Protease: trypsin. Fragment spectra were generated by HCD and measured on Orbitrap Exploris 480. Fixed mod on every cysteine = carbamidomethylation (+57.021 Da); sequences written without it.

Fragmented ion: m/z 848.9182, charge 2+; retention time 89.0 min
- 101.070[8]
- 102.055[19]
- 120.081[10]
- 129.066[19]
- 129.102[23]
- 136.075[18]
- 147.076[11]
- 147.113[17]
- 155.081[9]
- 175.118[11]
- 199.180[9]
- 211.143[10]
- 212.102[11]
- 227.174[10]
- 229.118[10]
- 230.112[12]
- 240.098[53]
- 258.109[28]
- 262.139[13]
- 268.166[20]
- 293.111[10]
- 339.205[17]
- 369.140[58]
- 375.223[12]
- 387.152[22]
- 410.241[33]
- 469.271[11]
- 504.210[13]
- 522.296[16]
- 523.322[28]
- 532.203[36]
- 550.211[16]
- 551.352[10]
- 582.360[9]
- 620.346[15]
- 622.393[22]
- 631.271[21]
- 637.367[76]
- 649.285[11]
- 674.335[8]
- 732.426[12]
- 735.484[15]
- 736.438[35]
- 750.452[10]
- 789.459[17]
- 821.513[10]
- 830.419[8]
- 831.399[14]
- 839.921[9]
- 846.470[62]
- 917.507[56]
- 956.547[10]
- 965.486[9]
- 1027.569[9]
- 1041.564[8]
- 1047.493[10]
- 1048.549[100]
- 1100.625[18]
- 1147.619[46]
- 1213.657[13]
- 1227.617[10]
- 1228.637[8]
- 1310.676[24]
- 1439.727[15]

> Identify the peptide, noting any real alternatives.
EQEYVMAGGPLFIDK
P(correct): 99%
Close rivals: -

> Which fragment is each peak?
mz,ion
101.070,imm Q
102.055,a(1)
120.081,imm F
129.066,internal AG
129.102,y(1)-H2O
136.075,imm Y
147.113,y(1)
155.081,internal GP
211.143,internal PL
212.102,internal GGP
229.118,internal ID
230.112,a(2)
240.098,b(2)-H2O
258.109,b(2)
262.139,y(2)
268.166,internal GPL
293.111,internal EY
369.140,b(3)-H2O
375.223,y(3)
387.152,b(3)
522.296,y(4)
532.203,b(4)-H2O
550.211,b(4)
631.271,b(5)-H2O
649.285,b(5)
732.426,y(6)
789.459,y(7)
839.921,precursor-H2O^2
846.470,y(8)
917.507,y(9)
1048.549,y(10)
1147.619,y(11)
1310.676,y(12)
1439.727,y(13)

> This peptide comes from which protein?
Na(+)-translocating NADH-quinone reductase subunit A (nqrA, Q8A8K7, Bacteroides thetaiotaomicron), residues 50 to 64; it is shared, with other genes numbering 2.

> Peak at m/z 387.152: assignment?
m/z 387.152 = b(3); the first 3 residues (EQE), charge 1+.

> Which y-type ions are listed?
y1, y2, y3, y4, y6, y7, y8, y9, y10, y11, y12 and y13.

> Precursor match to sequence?
m/z (calc) = 848.9162; error = +2.4 ppm.